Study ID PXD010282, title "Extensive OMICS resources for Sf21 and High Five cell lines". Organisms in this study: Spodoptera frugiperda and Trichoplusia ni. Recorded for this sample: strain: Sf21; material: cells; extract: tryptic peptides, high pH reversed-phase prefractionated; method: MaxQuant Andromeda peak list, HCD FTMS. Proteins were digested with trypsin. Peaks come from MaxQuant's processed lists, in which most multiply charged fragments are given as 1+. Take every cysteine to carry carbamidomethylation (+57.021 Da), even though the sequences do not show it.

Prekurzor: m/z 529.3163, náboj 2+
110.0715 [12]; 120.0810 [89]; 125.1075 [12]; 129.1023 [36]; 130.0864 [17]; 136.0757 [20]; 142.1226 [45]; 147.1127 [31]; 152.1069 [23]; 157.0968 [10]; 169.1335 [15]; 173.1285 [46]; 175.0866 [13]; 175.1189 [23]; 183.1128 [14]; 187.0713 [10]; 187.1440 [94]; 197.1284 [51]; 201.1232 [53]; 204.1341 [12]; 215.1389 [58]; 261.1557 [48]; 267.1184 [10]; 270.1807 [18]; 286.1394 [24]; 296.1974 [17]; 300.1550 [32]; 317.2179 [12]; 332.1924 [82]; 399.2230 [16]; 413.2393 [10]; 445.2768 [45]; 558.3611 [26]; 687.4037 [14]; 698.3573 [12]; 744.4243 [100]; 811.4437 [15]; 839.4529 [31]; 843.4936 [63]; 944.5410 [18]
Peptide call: LTVGEIIAGGK (confidence 0.99)
Modifications: none; Formula: C47H84N12O15; Theoretical neutral mass: 1056.6179 Da; Precursor mass error: +0.1 ppm; Explained intensity: 73%; Cleavages seen: 10 of 10; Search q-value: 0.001; Protein match: SFRICE_011328 (SFRICE_011328, A0A2H1VVJ1); Observed mass: 1056.618 Da; Stretches of unproven order: none
Identified fragments:
ion	m/z
y1-18	129.1023
y1-17	130.0864
y1	147.1127
internal VG	157.0968
internal TV-28	173.1285
internal TV-18	183.1128
internal GE	187.0713
a2	187.1440
b2-18	197.1284
internal TV	201.1232
y2	204.1341
b2	215.1389
y3	261.1557
internal VGE	286.1394
b3-18	296.1974
internal GEI	300.1550
y4	332.1924
internal VGEI	399.2230
internal GEII	413.2393
y5	445.2768
y6	558.3611
y7	687.4037
y8	744.4243
y9	843.4936
y10	944.5410